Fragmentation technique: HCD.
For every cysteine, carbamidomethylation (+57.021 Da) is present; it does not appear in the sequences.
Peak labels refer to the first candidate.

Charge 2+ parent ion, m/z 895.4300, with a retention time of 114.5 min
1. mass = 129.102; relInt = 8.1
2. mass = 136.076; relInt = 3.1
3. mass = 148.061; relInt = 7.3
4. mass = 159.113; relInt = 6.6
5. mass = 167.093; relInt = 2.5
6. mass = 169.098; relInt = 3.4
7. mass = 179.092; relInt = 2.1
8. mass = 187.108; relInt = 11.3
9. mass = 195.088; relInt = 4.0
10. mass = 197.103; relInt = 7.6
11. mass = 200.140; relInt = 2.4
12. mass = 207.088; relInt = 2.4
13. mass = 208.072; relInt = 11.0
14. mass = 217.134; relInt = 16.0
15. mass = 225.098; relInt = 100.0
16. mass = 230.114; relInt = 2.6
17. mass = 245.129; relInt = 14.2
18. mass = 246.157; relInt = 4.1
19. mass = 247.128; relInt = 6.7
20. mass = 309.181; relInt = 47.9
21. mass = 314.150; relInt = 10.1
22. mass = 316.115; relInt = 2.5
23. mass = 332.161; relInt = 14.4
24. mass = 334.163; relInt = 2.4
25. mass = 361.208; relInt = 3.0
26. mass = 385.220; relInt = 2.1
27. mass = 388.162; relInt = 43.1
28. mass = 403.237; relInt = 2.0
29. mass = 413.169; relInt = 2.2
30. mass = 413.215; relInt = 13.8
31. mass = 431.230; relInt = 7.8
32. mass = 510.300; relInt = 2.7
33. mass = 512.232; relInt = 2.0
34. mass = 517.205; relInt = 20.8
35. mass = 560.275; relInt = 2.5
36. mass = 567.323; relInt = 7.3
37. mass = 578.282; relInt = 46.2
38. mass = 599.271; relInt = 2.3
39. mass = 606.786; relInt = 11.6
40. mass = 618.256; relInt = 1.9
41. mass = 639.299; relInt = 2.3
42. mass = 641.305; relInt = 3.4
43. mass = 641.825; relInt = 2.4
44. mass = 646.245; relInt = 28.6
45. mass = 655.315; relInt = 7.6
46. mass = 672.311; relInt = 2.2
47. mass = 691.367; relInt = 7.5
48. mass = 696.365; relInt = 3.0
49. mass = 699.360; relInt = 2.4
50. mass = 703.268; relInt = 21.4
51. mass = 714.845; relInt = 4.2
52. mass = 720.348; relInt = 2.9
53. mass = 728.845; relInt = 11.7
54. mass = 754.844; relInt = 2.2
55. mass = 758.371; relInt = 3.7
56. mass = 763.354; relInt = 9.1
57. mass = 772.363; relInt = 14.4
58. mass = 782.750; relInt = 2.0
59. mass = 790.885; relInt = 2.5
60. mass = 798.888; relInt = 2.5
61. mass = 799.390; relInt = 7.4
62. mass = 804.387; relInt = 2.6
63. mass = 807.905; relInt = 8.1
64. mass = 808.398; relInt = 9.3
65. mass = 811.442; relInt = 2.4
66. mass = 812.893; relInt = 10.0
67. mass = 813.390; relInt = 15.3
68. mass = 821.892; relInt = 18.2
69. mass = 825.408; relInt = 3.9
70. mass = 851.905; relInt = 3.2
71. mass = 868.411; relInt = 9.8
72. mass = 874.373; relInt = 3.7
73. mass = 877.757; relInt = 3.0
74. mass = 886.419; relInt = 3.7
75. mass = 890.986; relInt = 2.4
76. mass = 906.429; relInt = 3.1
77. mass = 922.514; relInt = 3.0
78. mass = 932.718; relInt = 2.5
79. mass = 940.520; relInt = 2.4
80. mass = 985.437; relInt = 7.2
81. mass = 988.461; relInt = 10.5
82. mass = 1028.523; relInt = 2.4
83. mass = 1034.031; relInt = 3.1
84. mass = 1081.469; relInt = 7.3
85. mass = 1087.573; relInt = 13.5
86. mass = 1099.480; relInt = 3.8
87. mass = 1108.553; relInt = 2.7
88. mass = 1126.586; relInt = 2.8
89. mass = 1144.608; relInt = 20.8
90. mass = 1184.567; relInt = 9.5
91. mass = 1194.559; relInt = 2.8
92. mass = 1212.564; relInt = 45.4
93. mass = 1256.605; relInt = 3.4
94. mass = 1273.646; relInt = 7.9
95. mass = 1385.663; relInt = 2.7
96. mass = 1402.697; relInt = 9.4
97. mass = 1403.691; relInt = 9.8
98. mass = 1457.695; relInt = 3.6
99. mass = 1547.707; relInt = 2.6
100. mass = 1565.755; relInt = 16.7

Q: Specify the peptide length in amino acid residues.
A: 16 residues.

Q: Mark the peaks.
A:
y1 +E	148.061
y2 +V	247.128
y3 +S	334.163
y5 +PF	578.282
y6 +L	691.367
y10	1087.573
y11 +G	1144.608
y12 +E	1273.646
y13 +E	1402.697
y14 +Y	1565.755
y15++ +H	851.905
b2 +SH	225.098
b3 +Y	388.162
b4 +E	517.205
b5 +E	646.245
b6 +G	703.268
b9 +PGK	985.437
b10 +N	1099.480
b11 +L	1212.564
b11++	606.786
b12++ +P	655.315
b13++ +F	728.845
b14++ +S	772.363
b15++ +V	821.892
y5-H2O	560.275
y11-H2O	1126.586
y12-NH3	1256.605
y13-NH3	1385.663
b2-H2O	207.088
b10-H2O	1081.469
b11-H2O	1194.559
b14-H2O++	763.354
b15-H2O++	812.893
b15-NH3++	813.390
a2	197.103
a5	618.256
a11	1184.567
parent-H2O++	886.419
int(SV-CO)	159.113
int(SV-H2O)	169.098
int(SV)	187.108
int(PF-CO)	217.134
int(PF)	245.129
int(PFS-H2O)	314.150
int(EEG)	316.115
int(PFS)	332.161
int(EEGP)	413.169
int(PFSV)	431.230
int(PGKNL)	510.300
Imm-Y	136.076
y13 M+1	1403.691

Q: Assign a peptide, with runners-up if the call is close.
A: SHYEEGPGKNLPFSVE (99%)

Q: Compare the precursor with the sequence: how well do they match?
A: The deviation from the calculated m/z of 895.4232 is +7.6 ppm.

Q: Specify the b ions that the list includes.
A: b2, b3, b4, b5, b6, b9, b10, b11, b12, b13, b14 and b15.

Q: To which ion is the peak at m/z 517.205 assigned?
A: For m/z 517.205, the assignment is b4: the first 4 residues (SHYE), charge 1+.